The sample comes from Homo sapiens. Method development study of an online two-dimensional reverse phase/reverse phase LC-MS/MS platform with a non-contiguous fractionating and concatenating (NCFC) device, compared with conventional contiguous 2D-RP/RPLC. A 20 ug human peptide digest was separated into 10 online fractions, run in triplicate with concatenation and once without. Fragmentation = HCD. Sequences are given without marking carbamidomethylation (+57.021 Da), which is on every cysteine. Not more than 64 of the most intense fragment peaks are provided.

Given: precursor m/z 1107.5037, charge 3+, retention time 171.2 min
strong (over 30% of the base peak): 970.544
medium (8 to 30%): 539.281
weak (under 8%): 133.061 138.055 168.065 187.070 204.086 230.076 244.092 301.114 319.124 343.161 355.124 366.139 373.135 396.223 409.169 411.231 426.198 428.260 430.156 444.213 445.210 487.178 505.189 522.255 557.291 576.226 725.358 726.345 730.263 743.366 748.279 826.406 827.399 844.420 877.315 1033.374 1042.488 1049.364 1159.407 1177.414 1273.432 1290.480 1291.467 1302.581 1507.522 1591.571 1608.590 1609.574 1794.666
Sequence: TLIMQLLRDN(deam)LTLWTSENQGDEGDAGEGEN
Conf.: very low, 30%
Other possibilities: TLIMQLLRDNLTLWTSENQGDEGDAGEGEN selected as M+1 (very low, 30%); TLIMQ(deam)LLRDNLTLWTSENQGDEGDAGEGEN (very low, 20%); none of these (very low, 20%)
Species: Homo sapiens
Observed mass: 3319.489 Da
Interpreted peaks (first sequence): 133.061 -> y1 | 244.092 -> y2-H2O | 301.114 -> y3-H2O | 319.124 -> y3 | 430.156 -> y4-H2O | 487.178 -> y5-H2O | 505.189 -> y5 | 576.226 -> y6 | 730.263 -> y8-H2O | 748.279 -> y8 | 877.315 -> y9 | 1049.364 -> y11 | 1159.407 -> y12-H2O | 1177.414 -> y12 | 1291.467 -> y13 | 1591.571 -> y16-NH3 | 1608.590 -> y16 | 1794.666 -> y17